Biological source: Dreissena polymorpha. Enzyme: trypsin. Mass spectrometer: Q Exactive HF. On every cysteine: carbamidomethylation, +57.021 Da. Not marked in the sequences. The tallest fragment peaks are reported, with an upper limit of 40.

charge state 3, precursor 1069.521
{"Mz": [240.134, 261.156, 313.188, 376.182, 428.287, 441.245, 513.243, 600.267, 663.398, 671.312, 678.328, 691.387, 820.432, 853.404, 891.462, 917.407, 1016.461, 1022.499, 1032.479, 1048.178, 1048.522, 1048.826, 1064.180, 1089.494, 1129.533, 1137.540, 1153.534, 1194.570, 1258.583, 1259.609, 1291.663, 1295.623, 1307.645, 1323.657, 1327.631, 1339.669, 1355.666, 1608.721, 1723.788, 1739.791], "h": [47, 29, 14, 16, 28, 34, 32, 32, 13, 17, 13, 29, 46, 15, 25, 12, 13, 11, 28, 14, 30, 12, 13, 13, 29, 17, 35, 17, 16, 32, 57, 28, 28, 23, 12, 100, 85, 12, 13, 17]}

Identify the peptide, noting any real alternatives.
LAQQLHEAMDGLGTEEKPIIDVM(ox)ASHDNK, probability 98%

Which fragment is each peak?
y2+ (261.156), b3+ (313.188), y3+ (376.182), b4+ (441.245), y4+ (513.243), y5+ (600.267), a6+ (663.398), y6+ (671.312), y12++ (678.328), b6+ (691.387), b7+ (820.432), b16-H2O++ (853.404), b8+ (891.462), y8+ (917.407), b9+ (1022.499), b10+ (1137.540), b11+ (1194.570), y23++ (1258.583), b23-H2O++ (1259.609), y12-CH4SO+ (1291.663), b24-NH3++ (1295.623), b12+ (1307.645), y12+ (1355.666), b16+ (1723.788)